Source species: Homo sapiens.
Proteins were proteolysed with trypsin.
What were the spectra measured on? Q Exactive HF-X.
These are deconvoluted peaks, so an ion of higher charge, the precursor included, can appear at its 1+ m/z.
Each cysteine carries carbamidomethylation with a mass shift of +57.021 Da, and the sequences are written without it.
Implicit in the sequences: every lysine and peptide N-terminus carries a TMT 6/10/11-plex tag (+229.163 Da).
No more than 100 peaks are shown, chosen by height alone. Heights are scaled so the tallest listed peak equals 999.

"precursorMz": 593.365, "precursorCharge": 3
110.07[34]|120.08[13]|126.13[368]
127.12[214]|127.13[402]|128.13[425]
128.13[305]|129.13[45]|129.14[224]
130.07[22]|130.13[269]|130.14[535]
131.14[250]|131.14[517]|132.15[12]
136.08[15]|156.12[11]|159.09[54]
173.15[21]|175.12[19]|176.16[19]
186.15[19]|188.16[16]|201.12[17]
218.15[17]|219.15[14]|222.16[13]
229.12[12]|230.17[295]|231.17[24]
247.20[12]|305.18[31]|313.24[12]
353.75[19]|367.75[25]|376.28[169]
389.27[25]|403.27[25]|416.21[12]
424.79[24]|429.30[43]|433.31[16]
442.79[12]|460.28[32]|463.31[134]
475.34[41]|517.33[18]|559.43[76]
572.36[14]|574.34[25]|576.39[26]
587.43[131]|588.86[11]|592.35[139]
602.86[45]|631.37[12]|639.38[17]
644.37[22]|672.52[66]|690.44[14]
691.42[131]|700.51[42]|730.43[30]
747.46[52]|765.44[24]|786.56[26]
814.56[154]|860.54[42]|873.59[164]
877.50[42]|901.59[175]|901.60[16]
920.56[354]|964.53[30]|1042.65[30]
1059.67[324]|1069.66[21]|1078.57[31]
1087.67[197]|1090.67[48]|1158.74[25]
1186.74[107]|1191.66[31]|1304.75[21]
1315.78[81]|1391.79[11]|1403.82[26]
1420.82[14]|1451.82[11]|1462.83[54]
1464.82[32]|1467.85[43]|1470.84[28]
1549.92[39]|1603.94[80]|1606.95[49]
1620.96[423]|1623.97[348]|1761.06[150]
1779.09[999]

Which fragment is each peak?
y1 +K at 376.28, y2 +S at 463.31, y4 +VE at 691.42, y5 +W at 877.50, y6 +S at 964.53, y7 +N at 1078.57, y8 +I at 1191.66, b1 +K at 587.43, b2 +I at 700.51, b3 +N at 814.56, b4 +S at 901.59, b5 +W at 1087.67, b6 +V at 1186.74, b7 +E at 1315.78, y3-H2O at 574.34, b5-H2O at 1069.66, a1 at 559.43, a2 at 672.52, a3 at 786.56, a4 at 873.59, a5 at 1059.67, a6 at 1158.74, immonium W at 159.09, cleaved tag at 230.17, reporter at 126.13, reporter at 127.12, reporter at 127.13, reporter at 128.13, reporter at 128.13, reporter at 129.13, reporter at 129.14, reporter at 130.13, reporter at 130.14, reporter at 131.14, reporter at 131.14, reporter isotope at 132.15, cleaved tag isotope at 231.17

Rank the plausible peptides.
KINSWVESK
Posterior probability: 99%

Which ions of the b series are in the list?
b1, b2, b3, b4, b5, b6 and b7.

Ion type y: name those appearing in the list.
y1, y2, y4, y5, y6, y7 and y8.

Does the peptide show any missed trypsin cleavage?
Cleavage did not occur after K1; the total is 1.